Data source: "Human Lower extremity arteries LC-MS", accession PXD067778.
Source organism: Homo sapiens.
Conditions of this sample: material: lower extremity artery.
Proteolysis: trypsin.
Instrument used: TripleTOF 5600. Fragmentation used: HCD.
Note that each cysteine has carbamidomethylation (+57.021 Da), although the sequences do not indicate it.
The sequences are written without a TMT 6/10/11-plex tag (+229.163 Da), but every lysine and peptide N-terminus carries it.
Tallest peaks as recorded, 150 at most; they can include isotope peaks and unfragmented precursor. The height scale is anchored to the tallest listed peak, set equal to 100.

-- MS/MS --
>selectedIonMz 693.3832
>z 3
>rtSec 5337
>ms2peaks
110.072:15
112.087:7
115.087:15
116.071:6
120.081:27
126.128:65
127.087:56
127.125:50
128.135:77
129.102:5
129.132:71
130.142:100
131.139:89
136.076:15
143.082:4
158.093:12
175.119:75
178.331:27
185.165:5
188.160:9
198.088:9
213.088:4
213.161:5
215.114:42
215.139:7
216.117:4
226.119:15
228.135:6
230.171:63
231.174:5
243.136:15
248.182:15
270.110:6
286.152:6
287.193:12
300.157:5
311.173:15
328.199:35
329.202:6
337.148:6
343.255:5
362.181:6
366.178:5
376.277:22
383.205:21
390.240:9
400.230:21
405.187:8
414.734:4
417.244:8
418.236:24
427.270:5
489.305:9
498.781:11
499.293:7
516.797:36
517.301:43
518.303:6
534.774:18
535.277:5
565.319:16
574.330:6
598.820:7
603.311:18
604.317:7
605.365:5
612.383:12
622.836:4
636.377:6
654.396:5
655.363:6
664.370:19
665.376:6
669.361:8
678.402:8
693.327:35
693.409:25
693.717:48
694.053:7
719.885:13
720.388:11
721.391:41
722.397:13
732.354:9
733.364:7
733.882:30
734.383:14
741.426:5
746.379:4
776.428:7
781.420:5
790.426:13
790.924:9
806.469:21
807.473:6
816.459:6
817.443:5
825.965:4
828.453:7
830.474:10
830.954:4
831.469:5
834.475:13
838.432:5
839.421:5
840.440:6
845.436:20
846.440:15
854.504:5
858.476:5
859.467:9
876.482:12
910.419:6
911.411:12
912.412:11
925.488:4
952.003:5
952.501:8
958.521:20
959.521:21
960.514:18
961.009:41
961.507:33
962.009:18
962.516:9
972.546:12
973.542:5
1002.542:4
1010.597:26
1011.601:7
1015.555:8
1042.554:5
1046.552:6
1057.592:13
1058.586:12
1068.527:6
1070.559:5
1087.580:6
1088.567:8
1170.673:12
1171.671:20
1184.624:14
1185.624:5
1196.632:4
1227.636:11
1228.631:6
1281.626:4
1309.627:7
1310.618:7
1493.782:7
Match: GMVFGIPDGVLELVPQR with a sodium ion in place of a proton (+21.982 Da) (unlocalised)
Estimated probability: 90%
Runners-up: none
Protein match: Basement membrane-specific heparan sulfate proteoglycan core protein (HSPG2, P98160)
Taxon: Homo sapiens
Explained peaks:
175.119 → y1+
400.230 → y3+
499.293 → y4+
612.383 → y5+
741.426 → y6+
854.504 → y7+
1010.597 → y9+
622.836 → y11++
781.420 → y14++
830.954 → y15++
287.193 → b1+
418.236 → b2+
517.301 → b3+
664.370 → b4+
721.391 → b5+
834.475 → b6+
1068.527 → b8+
158.093 → y1-NH3+
286.152 → y2-NH3+
383.205 → y3-NH3+
1227.636 → y11-NH3+
816.459 → b6-H2O+
390.240 → a2+
489.305 → a3+
636.377 → a4+
112.087 → immonium R-NH3
120.081 → immonium F
230.171 → cleaved tag
126.128 → tag reporter
127.125 → tag reporter
128.135 → tag reporter
129.132 → tag reporter
130.142 → tag reporter
131.139 → tag reporter
231.174 → cleaved tag 13C
518.303 → b3+ 13C
665.376 → b4+ 13C
722.397 → b5+ 13C
1011.601 → y9+ 13C
1228.631 → y11-NH3+ 13C